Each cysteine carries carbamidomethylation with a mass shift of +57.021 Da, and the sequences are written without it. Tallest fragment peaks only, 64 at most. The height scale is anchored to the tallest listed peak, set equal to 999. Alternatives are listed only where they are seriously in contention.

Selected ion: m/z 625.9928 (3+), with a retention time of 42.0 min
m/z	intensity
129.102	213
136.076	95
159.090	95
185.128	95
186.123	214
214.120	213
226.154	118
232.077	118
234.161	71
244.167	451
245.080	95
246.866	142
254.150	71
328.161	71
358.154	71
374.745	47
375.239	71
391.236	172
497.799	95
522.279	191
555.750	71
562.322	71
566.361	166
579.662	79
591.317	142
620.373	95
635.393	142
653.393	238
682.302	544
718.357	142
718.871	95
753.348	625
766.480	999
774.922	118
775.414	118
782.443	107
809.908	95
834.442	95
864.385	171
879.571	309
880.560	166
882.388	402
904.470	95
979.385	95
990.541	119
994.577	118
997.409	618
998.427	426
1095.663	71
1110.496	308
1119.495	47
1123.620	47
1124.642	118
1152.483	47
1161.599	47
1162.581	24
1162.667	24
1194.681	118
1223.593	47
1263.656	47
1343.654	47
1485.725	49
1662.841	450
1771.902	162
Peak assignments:
mz,ion
244.167,y_2 +PK
391.236,y_3 +F
522.279,y_4 +M
682.302,y_5 +C
753.348,y_6 +A
882.388,y_7 +E
997.409,y_8 +D
1110.496,y_9 +L
555.750,y_9²⁺
1223.593,y_10 +L
226.154,b_2 +KP
566.361,b_6
653.393,b_7 +S
766.480,b_8 +L
879.571,b_9 +L
994.577,b_10 +D
497.799,b_10²⁺
1123.620,b_11 +E
562.322,b_11²⁺
1194.681,b_12 +A
1485.725,b_14 +CM
129.102,y_1-H2O
864.385,y_7-H2O
979.385,y_8-H2O
635.393,b_7-H2O
374.745,b_8-H2O²⁺
Candidate: KPGGIISLLDEACMFPK
Reliability: almost certain, 99%
PTMs: only the fixed ones
Precursor error: -3.7 ppm
Matched intensity: 59%

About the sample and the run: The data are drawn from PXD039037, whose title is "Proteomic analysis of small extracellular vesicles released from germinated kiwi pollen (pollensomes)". The sample was prepared from Actinidia chinensis. Digested with trypsin. What were the spectra measured on? TripleTOF 6600.